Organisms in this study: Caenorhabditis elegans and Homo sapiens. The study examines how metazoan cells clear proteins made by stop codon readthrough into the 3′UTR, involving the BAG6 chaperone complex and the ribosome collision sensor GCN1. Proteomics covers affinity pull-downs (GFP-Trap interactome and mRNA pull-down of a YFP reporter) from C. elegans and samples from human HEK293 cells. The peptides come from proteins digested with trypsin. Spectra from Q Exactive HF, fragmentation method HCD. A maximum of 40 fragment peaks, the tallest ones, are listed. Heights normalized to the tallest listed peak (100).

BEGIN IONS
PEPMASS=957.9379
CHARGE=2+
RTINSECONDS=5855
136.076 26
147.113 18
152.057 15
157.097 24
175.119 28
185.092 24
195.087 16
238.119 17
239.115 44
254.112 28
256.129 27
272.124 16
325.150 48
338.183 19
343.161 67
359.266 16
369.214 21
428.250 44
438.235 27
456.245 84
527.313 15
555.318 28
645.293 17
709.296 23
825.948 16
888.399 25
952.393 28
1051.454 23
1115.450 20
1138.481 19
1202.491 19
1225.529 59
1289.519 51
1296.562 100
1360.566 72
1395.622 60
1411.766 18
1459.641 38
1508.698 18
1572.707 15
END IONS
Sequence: SPSALVASSYGWSGNM[Oxidation]ER
How sure: 99%
Modifications: oxidation on M16 | Elemental formula: C81H123N23O29S | Theoretical neutral mass: 1913.8578 Da | Share of listed intensity explained: 83% | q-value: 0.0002 | Protein match: Endoplasmin homolog (enpl-1, Q22235) | Species: Caenorhabditis elegans | Residues whose order the peaks leave open: S1-P2, G11-W12, S13-E17
Assigned peaks:
m/z 136.076: imm. Y
m/z 157.097: a2
m/z 175.119: y1
m/z 185.092: b2
m/z 238.119: int(PSA-18)
m/z 254.112: b3-18
m/z 256.129: int(PSA)
m/z 272.124: b3
m/z 325.150: b4-18
m/z 343.161: b4
m/z 369.214: int(PSAL)
m/z 428.250: a5
m/z 438.235: b5-18
m/z 456.245: b5
m/z 555.318: b6
m/z 645.293: y6-64
m/z 709.296: y6
m/z 888.399: y8-64
m/z 952.393: y8
m/z 1051.454: y9-64
m/z 1115.450: y9
m/z 1202.491: y10
m/z 1225.529: y11-64
m/z 1289.519: y11
m/z 1296.562: y12-64
m/z 1360.566: y12
m/z 1395.622: y13-64
m/z 1459.641: y13
m/z 1572.707: y14